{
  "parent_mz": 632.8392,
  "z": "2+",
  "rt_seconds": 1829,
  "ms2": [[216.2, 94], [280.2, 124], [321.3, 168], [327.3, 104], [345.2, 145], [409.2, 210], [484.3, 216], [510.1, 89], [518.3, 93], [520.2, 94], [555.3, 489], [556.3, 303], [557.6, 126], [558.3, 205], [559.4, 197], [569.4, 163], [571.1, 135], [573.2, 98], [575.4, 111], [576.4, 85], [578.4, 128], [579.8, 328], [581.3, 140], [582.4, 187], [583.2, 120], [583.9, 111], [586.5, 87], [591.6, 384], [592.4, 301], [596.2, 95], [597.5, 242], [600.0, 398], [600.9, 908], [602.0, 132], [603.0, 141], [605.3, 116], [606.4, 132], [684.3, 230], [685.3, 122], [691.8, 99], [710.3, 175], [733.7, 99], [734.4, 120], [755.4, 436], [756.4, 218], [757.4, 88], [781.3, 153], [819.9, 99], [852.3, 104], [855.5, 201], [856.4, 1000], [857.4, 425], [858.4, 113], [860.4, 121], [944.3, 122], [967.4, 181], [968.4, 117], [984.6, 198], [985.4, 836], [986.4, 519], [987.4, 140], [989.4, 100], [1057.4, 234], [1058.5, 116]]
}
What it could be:
1. M(+15.99)K(+4.03)ETAEAYLGK(+4.03) (99%)
Chemical formula: C54H81[2H]8N13O19S | Error: +1.4 ppm | Explained intensity: 44% | Bond coverage: 8 of 10 | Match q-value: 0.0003 | Organism: Homo sapiens | Neutral mass: 1263.664 Da
Peak labels:
y8	856.4
y9	985.4
y9 iso1	986.4
y5	555.3
y7	755.4
y8 iso1	857.4
b9	1057.4
y6	684.3
y7 iso1	756.4
y4	484.3
b3	409.2
b6	710.3
y3	321.3
b7	781.3
b5	581.3
b2	280.2
b8	944.3
y6 iso1	685.3
b9 iso1	1058.5
b4	510.1

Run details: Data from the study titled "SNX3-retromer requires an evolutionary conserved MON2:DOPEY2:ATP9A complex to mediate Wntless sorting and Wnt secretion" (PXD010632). Biological source: Homo sapiens. Sample conditions: strain: RPE-1; material: cell lysate; extract: GFP nanotrap immunoprecipitation; silac channels: GFP (light), GFP-SNX3 (medium), GFP-SNX12 (heavy). Proteolysis: trypsin. The fragmentation method was CID, and the measurements were made on LTQ Orbitrap Velos. Expect fragment mass errors of up to 0.5 m/z.